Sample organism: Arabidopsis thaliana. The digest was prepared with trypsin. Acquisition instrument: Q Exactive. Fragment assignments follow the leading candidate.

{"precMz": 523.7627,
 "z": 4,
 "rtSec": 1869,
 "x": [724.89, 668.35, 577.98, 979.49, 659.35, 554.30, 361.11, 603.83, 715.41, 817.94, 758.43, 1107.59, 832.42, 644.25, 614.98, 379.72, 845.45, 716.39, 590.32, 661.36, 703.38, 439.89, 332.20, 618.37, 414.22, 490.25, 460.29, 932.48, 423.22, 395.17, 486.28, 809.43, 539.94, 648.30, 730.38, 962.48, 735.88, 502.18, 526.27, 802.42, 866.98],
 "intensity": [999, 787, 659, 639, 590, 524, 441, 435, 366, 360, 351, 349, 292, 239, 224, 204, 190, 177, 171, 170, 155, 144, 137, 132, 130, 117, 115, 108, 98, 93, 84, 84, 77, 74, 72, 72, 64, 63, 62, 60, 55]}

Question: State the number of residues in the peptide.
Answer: Its length is 17 residues.

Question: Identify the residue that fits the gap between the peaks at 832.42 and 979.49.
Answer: Spacing 147.07 -> phenylalanine (F), residue mass 147.07.

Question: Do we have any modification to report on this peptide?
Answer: Yes, this peptide has carbamidomethylation on C1.

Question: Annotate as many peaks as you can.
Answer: 332.20 (y3+ +QGK); 460.29 (y4+ +K); 703.38 (y6+ +NE); 832.42 (y7+ +E); 979.49 (y8+ +F); 490.25 (y8++); 1107.59 (y9+ +K); 554.30 (y9++); 603.83 (y10++ +V); 668.35 (y11++ +E); 724.89 (y12++ +I); 817.94 (y13++ +W); 577.98 (y14+++ +P); 361.11 (b3+ +C[+57.0215]AE); 644.25 (b5+ +PW); 962.48 (y8-NH3+); 659.35 (y11-H2O++); 716.39 (y12-NH3++); 809.43 (y13-NH3++); 526.27 (internal-EPWI)

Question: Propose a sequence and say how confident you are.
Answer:
  C[+57.0215]AEPWIEVKFENEKQGK (prob. 0.99)

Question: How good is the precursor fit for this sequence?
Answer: Error in ppm: +5.8 (calculated m/z 523.7597).

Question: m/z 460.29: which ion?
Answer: Peak m/z 460.29 -> y4+: the last 4 residues (KQGK), charge 1+.

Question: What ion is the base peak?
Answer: Assignment for m/z 724.89: y12++, i.e. the last 12 residues (IEVKFENEKQGK), charge 2+.

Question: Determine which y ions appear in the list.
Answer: y3, y4, y6, y7, y8, y9, y10, y11, y12, y13 and y14.